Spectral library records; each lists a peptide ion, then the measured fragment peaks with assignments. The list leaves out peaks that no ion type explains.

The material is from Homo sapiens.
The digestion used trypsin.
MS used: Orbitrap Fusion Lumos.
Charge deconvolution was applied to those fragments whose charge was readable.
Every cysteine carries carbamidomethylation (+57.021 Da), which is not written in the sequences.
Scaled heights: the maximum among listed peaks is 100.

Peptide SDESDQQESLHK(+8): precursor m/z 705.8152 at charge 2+
<pre>
1079.520 100.0 [y9]
1208.562 79.2 [y10]
292.186 63.2 [y2]
992.490 55.6 [y8]
749.403 47.0 [y6]
1190.553 45.1 [y10-H2O]
332.109 44.3 [b3]
203.066 41.2 [b2]
621.347 40.5 [y5]
155.127 38.5 [y1]
877.461 33.1 [y7]
492.302 31.1 [y4]
540.264 24.9 [y9++]
1256.501 17.4 [b11]
314.098 17.3 [b3-H2O]
902.298 17.1 [b8-NH3]
405.270 14.5 [y3]
</pre>
Conf.: 99%

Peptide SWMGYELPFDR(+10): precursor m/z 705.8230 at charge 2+
<pre>
1137.528 100.0 [y9]
1006.489 92.9 [y8]
274.119 59.4 [b2]
544.277 33.2 [y4]
786.402 29.7 [y6]
949.462 11.8 [y7]
246.123 11.0 [a2]
185.128 10.1 [y1]
657.362 9.7 [y5]
</pre>
Conf.: 99%